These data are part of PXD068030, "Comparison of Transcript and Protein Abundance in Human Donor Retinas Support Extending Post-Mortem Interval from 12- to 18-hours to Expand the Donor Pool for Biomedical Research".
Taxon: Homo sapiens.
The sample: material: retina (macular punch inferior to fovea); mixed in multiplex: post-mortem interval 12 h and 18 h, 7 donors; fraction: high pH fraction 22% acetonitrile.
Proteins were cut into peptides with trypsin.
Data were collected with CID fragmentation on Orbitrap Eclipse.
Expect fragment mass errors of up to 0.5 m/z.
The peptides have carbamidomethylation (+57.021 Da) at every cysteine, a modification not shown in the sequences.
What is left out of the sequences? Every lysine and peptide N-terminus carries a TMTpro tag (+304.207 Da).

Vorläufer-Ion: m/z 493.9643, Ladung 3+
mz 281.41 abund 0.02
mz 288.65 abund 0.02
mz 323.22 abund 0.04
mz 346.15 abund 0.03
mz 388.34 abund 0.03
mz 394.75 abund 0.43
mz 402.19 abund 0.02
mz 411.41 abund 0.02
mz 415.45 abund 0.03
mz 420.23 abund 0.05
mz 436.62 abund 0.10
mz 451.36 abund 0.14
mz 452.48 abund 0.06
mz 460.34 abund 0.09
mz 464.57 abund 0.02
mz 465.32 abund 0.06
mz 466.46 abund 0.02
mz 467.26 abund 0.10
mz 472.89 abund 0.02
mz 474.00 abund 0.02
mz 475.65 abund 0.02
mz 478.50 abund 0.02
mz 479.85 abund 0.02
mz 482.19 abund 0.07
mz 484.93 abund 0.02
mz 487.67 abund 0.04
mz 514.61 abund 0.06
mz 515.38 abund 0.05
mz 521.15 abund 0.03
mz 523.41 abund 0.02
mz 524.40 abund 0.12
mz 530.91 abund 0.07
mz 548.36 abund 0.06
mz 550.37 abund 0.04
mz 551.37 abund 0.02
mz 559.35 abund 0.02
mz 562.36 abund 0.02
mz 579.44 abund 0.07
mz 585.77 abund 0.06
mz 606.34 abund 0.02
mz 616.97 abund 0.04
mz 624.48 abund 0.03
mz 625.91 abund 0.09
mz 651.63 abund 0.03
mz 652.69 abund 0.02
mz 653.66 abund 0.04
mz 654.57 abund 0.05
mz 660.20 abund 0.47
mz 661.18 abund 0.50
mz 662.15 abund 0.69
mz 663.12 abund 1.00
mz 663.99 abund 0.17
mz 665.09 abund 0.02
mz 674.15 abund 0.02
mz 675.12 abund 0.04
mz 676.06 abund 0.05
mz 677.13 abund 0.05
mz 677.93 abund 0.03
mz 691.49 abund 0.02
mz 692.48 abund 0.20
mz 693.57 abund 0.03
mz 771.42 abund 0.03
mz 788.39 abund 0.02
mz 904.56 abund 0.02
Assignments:
394.75: b4^2
420.23: b1
451.36: y1
452.48: y1 iso1
530.91: y6^2
548.36: a2
579.44: y2
692.48: y3
693.57: y3 iso1
904.56: y5
Interpretation: DRPDIQK (0.95)
Formula: C52[13C]14H112N14[15N]4O19
Monoisotopic mass: 1478.8702 Da
Precursor mass error: +0.6 ppm
Matched intensity: 19%
Protein's organism: Homo sapiens
Neutral mass: 1478.871 Da
Stretches of unproven order: P3-D4